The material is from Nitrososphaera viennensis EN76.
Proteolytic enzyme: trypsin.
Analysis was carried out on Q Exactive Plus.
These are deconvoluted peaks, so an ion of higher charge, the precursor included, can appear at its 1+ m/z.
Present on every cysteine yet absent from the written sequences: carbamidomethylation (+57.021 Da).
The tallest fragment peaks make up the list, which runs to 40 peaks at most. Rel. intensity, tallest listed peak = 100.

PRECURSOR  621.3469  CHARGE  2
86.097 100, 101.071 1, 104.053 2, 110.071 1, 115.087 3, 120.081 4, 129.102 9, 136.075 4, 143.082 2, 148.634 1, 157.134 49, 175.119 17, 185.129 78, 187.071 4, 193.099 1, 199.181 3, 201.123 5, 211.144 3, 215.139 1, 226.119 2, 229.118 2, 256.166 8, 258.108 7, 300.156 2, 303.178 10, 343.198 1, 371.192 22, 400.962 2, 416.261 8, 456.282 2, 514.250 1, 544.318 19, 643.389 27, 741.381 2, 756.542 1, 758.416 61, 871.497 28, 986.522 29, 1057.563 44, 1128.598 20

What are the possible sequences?
LAADIDVQLQR - 99%

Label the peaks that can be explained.
86.10 → imm. L/I
101.07 → imm. Q
115.09 → internal AA-CO
143.08 → internal AA
157.13 → a2
175.12 → y1
185.13 → b2
187.07 → internal AD
201.12 → internal DI-CO
229.12 → internal DI
256.17 → b3
258.11 → internal AAD
300.16 → internal ADI
303.18 → y2
343.20 → a4
371.19 → b4
416.26 → y3
544.32 → y4
643.39 → y5
741.38 → y6-NH3
758.42 → y6
871.50 → y7
986.52 → y8
1057.56 → y9
1128.60 → y10

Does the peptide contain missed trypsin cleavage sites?
No, none.

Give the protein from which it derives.
LemA family protein (NVIE_017520, A0A060HLB9), residues 44 to 54.

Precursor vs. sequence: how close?
The m/z calculates to 621.3461, so the error is +1.4 ppm.